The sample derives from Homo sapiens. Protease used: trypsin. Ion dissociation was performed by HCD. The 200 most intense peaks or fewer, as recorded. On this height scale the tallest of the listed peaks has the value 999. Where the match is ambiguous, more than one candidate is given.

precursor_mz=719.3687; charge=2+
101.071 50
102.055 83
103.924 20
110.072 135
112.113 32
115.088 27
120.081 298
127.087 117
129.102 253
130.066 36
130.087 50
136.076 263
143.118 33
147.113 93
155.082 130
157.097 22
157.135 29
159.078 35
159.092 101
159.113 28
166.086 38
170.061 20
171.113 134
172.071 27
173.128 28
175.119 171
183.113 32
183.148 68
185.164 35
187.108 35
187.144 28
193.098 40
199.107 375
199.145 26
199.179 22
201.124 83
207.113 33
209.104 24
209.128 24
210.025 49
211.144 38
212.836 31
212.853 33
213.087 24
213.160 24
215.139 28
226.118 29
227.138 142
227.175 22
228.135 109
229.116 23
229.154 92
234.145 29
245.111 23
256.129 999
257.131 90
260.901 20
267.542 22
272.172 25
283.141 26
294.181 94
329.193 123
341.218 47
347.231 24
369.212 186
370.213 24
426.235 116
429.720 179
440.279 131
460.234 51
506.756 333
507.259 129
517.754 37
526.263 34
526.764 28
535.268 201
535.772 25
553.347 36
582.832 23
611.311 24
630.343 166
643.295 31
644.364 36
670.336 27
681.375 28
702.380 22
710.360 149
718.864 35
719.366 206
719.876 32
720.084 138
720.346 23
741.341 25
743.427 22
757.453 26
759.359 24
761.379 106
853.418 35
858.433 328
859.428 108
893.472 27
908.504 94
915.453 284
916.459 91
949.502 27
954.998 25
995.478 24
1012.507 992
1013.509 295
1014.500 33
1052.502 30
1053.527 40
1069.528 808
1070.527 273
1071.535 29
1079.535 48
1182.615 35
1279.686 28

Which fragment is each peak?
internal GP-CO = 127.09, internal VG-CO = 129.10, internal GP = 155.08, internal VG = 157.10, a2 = 171.11, y1 = 175.12, b2 = 199.11, a3 = 228.14, b3 = 256.13, b3 isotope = 257.13, y2 = 272.17, y3 = 329.19, a4 = 341.22, b4 = 369.21, b4 isotope = 370.21, b5 = 426.24, y8++ = 429.72, y4 = 460.23, y10++ = 506.76, y10++ isotope = 507.26, y11++ = 535.27, y11++ isotope = 535.77, y6 = 630.34, prec-H2O++ = 710.36, prec++ = 719.37, y7 = 761.38, y8 = 858.43, y9 = 915.45, y9 isotope = 916.46, y10-NH3 = 995.48, y10 = 1012.51, y10 isotope = 1013.51, y11-NH3 = 1052.50, y11 = 1069.53, y11 isotope = 1070.53, y11 2nd isotope = 1071.54, y12 = 1182.62

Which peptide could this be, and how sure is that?
(ac)-GVGLGPGPMGLMGPR, 0.99